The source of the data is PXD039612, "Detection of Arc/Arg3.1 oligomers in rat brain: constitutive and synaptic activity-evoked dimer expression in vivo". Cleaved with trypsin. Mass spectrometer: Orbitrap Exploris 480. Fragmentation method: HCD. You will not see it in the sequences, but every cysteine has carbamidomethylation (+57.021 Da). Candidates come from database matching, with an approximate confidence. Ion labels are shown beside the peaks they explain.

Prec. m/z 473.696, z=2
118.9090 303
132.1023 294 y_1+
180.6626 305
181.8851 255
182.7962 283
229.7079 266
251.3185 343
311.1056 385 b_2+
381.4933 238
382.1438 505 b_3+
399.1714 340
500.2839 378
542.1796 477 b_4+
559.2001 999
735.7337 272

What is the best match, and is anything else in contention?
{"YM[+15.9949]ACCLL": 0.98}

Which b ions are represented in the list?
b2, b3 and b4.

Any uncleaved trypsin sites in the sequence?
There are none.

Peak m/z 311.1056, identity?
The peak at m/z 311.1056 comes from b_2+, that is, the first 2 residues (YM), charge 1+.